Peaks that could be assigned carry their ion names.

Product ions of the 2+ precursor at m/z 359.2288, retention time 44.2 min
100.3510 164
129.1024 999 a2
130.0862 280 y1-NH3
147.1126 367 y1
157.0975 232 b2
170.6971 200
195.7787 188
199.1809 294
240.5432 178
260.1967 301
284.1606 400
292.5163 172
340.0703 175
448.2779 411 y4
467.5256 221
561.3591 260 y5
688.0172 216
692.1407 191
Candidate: VGLTLSK (fairly high, 95%)
Modified residues: none
Formula: C32H60N8O10
Calculated mass: 716.4432 Da
Error: -0.3 ppm
Cleavages seen: 3 of 6
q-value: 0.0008
Measured neutral mass: 716.443 Da
Residues whose order the peaks leave open: V1-G2, T4-S6

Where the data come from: Merozoite proteins of Plasmodium falciparum were selected and expressed as recombinant proteins to build a protein microarray for measuring antibody responses in malaria-exposed and naive sera. Mass spectrometry was used only to confirm the identity and purity of individual purified recombinant proteins. Experimental condition: organism: Plasmodium falciparum; strain: 3D7; material: purified recombinant protein; extract: in-solution trypsin/Lys-C digest. Protein digestion was performed with trypsin. Instrument for these spectra: Q Exactive.